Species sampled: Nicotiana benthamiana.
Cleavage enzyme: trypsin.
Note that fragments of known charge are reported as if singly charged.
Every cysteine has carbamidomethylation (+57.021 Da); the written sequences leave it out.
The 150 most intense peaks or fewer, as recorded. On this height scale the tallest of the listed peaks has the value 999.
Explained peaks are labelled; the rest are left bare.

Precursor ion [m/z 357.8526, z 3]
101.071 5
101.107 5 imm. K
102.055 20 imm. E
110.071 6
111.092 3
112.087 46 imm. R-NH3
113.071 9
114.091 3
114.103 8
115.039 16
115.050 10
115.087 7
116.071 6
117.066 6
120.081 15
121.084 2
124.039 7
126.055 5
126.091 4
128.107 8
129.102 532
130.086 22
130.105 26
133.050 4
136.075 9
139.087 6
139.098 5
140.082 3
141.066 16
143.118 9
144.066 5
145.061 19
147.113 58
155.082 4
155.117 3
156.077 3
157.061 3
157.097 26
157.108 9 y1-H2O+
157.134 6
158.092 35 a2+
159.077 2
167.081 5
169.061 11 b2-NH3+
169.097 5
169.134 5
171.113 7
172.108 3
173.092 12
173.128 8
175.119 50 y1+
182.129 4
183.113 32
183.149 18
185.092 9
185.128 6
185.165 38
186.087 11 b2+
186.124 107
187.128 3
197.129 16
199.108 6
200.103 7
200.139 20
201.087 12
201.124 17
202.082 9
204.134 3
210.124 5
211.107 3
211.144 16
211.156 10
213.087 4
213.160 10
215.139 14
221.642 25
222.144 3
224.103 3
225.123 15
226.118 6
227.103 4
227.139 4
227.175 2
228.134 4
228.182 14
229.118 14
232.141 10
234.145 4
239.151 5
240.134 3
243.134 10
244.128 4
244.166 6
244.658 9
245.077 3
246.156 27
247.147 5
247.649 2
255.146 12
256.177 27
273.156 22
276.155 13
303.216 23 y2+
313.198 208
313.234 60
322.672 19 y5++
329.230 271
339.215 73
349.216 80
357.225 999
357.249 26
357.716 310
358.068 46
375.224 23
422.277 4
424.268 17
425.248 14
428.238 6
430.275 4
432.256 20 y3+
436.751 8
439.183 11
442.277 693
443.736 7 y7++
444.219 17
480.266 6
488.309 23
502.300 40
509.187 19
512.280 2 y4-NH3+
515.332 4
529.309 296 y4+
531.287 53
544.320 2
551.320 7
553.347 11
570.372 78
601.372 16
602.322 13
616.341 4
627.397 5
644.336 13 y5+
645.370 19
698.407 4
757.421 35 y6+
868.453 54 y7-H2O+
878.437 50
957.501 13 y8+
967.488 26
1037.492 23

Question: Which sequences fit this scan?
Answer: {"NAELDPEKR": "90%"}

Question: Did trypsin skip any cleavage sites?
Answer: 1, on the C-terminal side of K8.